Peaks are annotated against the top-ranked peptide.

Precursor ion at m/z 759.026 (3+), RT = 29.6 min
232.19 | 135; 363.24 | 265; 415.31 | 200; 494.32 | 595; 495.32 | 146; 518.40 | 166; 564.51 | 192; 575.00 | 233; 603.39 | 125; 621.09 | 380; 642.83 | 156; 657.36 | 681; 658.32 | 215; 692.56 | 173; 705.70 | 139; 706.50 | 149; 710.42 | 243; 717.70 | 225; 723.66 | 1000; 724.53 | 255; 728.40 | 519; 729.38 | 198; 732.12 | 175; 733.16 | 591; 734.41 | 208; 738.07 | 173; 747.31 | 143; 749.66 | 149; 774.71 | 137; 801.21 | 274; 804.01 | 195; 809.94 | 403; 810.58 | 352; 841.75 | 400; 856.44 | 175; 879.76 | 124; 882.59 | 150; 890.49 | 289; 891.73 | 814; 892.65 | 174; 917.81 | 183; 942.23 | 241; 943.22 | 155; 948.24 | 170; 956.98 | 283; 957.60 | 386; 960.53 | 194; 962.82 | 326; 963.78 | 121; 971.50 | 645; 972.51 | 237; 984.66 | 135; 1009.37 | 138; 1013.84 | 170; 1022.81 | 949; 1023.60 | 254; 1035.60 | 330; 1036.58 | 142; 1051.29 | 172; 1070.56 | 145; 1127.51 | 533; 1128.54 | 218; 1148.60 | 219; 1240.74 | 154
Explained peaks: {"232.19": "y2+", "363.24": "y3+", "494.32": "y4+", "657.36": "y5+", "728.40": "y6+", "856.44": "y7+", "971.50": "y8+", "1070.56": "y9+", "1127.51": "y10+", "564.51": "y10++", "1240.74": "y11+", "621.09": "y11++", "415.31": "b4+", "1035.60": "b9+", "518.40": "b9++", "1148.60": "b10+", "575.00": "b10++", "603.39": "b11++", "774.71": "b14++", "809.94": "b15++", "891.73": "b16++", "956.98": "b17++", "1022.81": "b18++", "1051.29": "b19++", "948.24": "b17-H2O++", "710.42": "b13++ or y6-H2O+", "801.21": "y14++ or b15-H2O++", "882.59": "y15++ or b16-H2O++", "658.32": "y5+ iso1", "729.38": "y6+ iso1", "972.51": "y8+ iso1", "1036.58": "b9+ iso1", "1128.54": "y10+ iso1"}
Best candidate: ATNKPYC(cam)SIIGVDQAYMMGR, 99%
Monoisotopic mass: 2274.0595 Da | Intensity explained: 58% | Bonds covered: 12 of 19 | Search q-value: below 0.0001 | Precursor neutral mass: 2274.056 Da

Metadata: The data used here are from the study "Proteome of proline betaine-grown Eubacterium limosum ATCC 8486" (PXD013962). Species of origin: Eubacterium limosum. Conditions of this sample: strain: ATCC 8486; material: cells; medium: defined medium with 50 mM proline betaine; treatment: growth substrate proline betaine. Proteolysis was carried out with trypsin. The measurements were made on Orbitrap Fusion. Fragments were measured at unit resolution, so match them within 0.5 m/z.